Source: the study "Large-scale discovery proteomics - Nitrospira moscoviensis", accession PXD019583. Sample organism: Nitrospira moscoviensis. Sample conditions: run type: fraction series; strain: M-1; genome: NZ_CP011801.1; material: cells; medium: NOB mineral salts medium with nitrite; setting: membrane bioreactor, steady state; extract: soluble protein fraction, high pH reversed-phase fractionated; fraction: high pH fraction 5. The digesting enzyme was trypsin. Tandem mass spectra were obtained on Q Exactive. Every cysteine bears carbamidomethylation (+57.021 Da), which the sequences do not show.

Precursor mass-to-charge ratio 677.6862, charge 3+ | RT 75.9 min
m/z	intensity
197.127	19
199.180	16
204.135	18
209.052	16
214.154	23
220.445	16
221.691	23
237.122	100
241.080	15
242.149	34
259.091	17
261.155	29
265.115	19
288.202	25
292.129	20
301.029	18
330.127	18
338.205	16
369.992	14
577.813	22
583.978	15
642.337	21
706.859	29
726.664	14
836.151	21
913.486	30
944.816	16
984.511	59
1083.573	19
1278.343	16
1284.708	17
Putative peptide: TYQLLEEAVAAARPAADGGK
How sure: fairly confident, 90%
Modified residues: none; Elemental formula: C88H143N25O30; Organism: Nitrospira moscoviensis; Observed mass: 2030.037 Da; Order not shown by the fragments: T1-Y2, Q3-L5, A11-D17, G19-K20
Marked peaks: 204.135 [y2] | 214.154 [internal-QL-CO] | 237.122 [a2] | 241.080 [internal-EE-H2O] | 242.149 [internal-QL] | 259.091 [internal-EE] | 261.155 [y3] | 265.115 [b2] | 292.129 [internal-YQ] | 330.127 [internal-EEA] | 577.813 [y13 2+] | 642.337 [y14 2+] | 706.859 [y15 2+] | 913.486 [y10] | 984.511 [y11] | 1083.573 [y12]